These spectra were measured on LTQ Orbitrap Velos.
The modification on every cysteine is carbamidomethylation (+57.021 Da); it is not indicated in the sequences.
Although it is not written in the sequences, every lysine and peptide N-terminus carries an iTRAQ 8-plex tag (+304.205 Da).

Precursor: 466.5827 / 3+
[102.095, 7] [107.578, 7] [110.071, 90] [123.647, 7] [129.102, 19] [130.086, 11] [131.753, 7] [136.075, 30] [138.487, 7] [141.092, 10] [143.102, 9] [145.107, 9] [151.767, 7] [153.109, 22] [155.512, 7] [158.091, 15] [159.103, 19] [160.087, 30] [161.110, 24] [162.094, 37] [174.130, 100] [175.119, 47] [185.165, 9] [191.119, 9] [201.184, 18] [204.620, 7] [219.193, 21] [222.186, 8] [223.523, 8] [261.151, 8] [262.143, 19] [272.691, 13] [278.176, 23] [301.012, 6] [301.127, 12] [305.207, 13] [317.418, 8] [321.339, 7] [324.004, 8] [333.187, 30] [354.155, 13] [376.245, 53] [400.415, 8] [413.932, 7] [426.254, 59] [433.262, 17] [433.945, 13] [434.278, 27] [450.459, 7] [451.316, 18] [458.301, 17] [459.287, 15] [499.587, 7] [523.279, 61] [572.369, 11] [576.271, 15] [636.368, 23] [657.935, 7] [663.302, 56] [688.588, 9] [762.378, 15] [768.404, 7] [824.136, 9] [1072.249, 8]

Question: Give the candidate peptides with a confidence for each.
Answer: AM[Oxidation]IVSGADGTR
Probability: 99%
Runners-up: none found

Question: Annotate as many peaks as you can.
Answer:
- y1 +R, 175.12
- y3 +GT, 333.19
- y6 +GAD, 576.27
- y7 +S, 663.30
- y8 +V, 762.38
- b1 +A, 376.25
- b2 +M[Oxidation], 523.28
- b3 +I, 636.37
- y1-NH3, 158.09
- b2-CH4SO, 459.29
- b3-CH4SO, 572.37
- tag ion, 305.21

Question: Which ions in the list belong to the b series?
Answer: b1, b2 and b3.

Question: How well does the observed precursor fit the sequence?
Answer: The m/z should be 466.5835 in theory, so the error is -1.7 ppm.

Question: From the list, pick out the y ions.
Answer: y1, y3, y6, y7 and y8.

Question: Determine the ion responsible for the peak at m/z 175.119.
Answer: Ion y1 is the peak at m/z 175.119: the last residue (R), charge 1+.